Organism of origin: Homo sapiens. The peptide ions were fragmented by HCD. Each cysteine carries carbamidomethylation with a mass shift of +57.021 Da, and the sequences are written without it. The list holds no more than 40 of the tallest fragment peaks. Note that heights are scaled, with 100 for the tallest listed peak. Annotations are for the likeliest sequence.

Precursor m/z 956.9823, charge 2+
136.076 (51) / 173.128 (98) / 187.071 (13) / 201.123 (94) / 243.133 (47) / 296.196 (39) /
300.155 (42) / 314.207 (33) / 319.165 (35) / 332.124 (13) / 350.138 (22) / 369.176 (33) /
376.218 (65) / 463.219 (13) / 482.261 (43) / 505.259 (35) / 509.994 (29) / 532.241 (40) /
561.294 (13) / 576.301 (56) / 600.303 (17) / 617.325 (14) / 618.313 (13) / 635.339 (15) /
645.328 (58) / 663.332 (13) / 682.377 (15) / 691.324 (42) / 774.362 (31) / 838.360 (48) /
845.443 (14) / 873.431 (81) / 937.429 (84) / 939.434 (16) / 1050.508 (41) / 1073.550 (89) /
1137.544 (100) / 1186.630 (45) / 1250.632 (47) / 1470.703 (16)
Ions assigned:
136.076,immonium Y
173.128,a2
187.071,int(EG)
201.123,b2
243.133,int(IE)
296.196,b3-H2O
300.155,int(IEG)
314.207,b3
376.218,y3
463.219,int(IEGY)
482.261,b5-H2O
505.259,y4
576.301,y5
635.339,a6
645.328,b6-H2O
663.332,b6
691.324,y6
774.362,y7-CH4SO
838.360,y7
845.443,b8-H2O
873.431,y8-CH4SO
937.429,y8
1050.508,y9
1073.550,y10-CH4SO
1137.544,y10
1186.630,y11-CH4SO
1250.632,y11
1470.703,y13
Candidates, best first:
* SLIEGYISIVM[Oxidation]DAETQK 99%
Elemental formula: C83H137N19O30S; Matched intensity: 84%; Bond coverage: 12 of 16; Measured neutral mass: 1911.950 Da; Stretches of unproven order: S1-L2, G5-Y6, T15-K17